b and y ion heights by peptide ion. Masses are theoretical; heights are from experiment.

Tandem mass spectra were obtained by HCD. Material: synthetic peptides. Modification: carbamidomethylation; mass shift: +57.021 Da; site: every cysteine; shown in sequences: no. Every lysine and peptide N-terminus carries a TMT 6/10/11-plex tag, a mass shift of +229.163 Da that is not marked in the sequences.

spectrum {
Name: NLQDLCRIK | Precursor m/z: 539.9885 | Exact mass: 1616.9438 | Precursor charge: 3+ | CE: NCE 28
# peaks
323.234(0.03) <y3++>,344.213(0.15) <b1>,376.276(0.36) <y1>,403.249(0.03) <y4++>,
457.297(0.12) <b2>,459.791(1.00) <y5++>,489.360(0.26) <y2>,517.305(0.03) <y6++>,
565.303(0.11) <b7++>,581.334(0.04) <y7++>,585.356(0.10) <b3>,621.845(0.01) <b8++>,
637.876(0.08) <y8++>,700.383(0.86) <b4>,813.467(0.12) <b5>,918.576(0.01) <y5>,
973.497(0.03) <b6>,1033.603(0.01) <y6>
}

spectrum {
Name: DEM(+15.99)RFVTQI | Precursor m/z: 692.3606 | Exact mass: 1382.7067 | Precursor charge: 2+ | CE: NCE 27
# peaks
260.160(0.13) <y2>,345.197(0.46) <b1>,361.208(0.18) <y3>,389.192(0.09) <b4++>,
462.726(0.09) <b5++>,474.240(0.45) <b2>,512.260(0.16) <b6++>,562.784(0.12) <b7++>,
626.813(1.00) <b8++>,763.446(0.04) <y6>,777.376(0.04) <b4>,910.482(0.22) <y7>,
1023.513(0.05) <b6>,1039.524(0.19) <y8>
}

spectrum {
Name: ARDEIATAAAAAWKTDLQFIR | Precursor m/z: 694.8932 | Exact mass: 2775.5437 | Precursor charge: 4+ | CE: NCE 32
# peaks
351.193(0.67) <b4++>,529.296(0.33) <b8++>,564.814(0.67) <b9++>,600.333(0.67) <b10++>,
635.851(0.67) <b11++>,671.370(0.33) <b12++>,676.414(0.67) <y5>,701.053(1.00) <b16+++>,
701.378(1.00) <b4>,753.935(0.33) <y10++>,824.972(0.33) <y12++>
}

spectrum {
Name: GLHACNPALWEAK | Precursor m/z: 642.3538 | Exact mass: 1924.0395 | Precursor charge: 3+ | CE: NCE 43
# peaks
269.171(1.00) <b3++>,287.192(0.29) <b1>,304.690(0.27) <b4++>,376.276(0.34) <y1>,
384.705(0.18) <b5++>,400.276(0.93) <b2>,441.726(0.35) <b6++>,447.313(0.40) <y2>,
490.253(0.13) <b7++>,537.335(0.62) <b3>,576.355(0.25) <y3>,608.372(0.28) <b4>,
762.435(0.14) <y4>,768.402(0.07) <b5>,875.519(0.05) <y5>,882.445(0.13) <b6>,
946.556(0.02) <y6>,979.498(0.02) <b7>
}

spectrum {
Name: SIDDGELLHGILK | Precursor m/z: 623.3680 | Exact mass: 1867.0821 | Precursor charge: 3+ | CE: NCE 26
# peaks
376.276(0.20) <y1>,398.766(1.00) <y5++>,455.308(0.15) <y6++>,489.360(0.46) <y2>,
511.850(0.11) <y7++>,545.313(0.10) <b3>,602.444(0.22) <y3>,604.882(0.29) <y9++>,
605.319(0.97) <b9++>,633.830(0.77) <b10++>,659.465(0.99) <y4>,660.340(0.18) <b4>,
662.395(0.14) <y10++>,690.372(0.63) <b11++>,746.914(0.24) <b12++>,776.451(0.02) <y12++>,
796.524(0.28) <y5>,846.404(0.29) <b6>,959.488(0.30) <b7>,1072.572(0.58) <b8>
}

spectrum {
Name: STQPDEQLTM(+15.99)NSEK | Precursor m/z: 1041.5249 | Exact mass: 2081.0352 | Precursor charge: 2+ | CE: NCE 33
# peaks
317.202(0.26) <b1>,376.276(0.52) <y1>,418.250(0.35) <b2>,505.318(0.13) <y2>,
546.308(1.00) <b3>,592.350(0.17) <y3>,706.393(0.17) <y4>,758.388(0.48) <b5>,
768.874(0.04) <y11++>,853.429(0.04) <y5>,887.431(0.13) <b6>,954.476(0.09) <y6>,
1015.489(0.13) <b7>,1128.573(0.09) <b8>,1324.662(0.04) <y9>,1536.741(0.09) <y11>
}

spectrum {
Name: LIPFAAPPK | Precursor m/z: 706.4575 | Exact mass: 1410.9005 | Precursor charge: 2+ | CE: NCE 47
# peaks
343.254(1.00) <b1>,376.276(0.54) <y1>,456.338(0.29) <b2>,473.328(0.39) <y2>,
553.391(0.02) <b3>,570.381(0.35) <y3>,641.418(0.05) <y4>,700.460(0.05) <b4>,
712.456(0.01) <y5>,771.497(0.03) <b5>
}

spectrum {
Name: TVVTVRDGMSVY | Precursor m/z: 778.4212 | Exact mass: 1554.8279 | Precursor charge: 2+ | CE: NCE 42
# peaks
182.081(0.16) <y1>,281.150(0.06) <y2>,331.218(0.75) <b1>,430.286(0.69) <b2>,
443.290(0.06) <b6++>,500.803(0.12) <b7++>,529.355(0.81) <b3>,594.834(0.05) <b9++>,
630.402(1.00) <b4>,638.350(0.10) <b10++>,687.884(0.04) <b11++>,729.471(0.40) <b5>,
827.372(0.14) <y7>,926.440(0.11) <y8>,1027.488(0.21) <y9>,1126.556(0.26) <y10>,
1188.661(0.06) <b9>,1225.625(0.31) <y11>
}

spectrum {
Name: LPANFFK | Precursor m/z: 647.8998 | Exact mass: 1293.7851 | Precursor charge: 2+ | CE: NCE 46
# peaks
343.254(1.00) <b1>,376.276(0.79) <y1>,440.307(0.10) <b2>,511.344(0.10) <b3>,
523.344(0.53) <y2>,625.387(0.15) <b4>,670.413(0.21) <y3>,772.456(0.02) <b5>,
784.456(0.12) <y4>,855.493(0.10) <y5>,952.545(0.17) <y6>
}

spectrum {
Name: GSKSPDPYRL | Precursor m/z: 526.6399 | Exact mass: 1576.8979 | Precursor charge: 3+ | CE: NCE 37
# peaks
366.244(0.01) <b3++>,409.760(0.04) <b4++>,515.800(1.00) <b6++>,548.319(0.45) <y4>,
564.327(0.02) <b7++>,645.858(0.02) <b8++>,646.364(0.02) <y9++>
}

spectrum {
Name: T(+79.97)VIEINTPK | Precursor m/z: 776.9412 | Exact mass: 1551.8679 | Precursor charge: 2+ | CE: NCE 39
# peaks
376.276(0.25) <y1>,411.184(0.15) <b1>,473.328(1.00) <y2>,510.253(0.03) <b2>,
574.376(0.17) <y3>,623.337(0.04) <b3>,688.419(0.21) <y4>,752.379(0.05) <b4>,
801.503(0.11) <y5>,865.463(0.02) <b5>,930.546(0.08) <y6>,979.506(0.02) <b6>,
1043.630(0.07) <y7>,1142.698(0.04) <y8>
}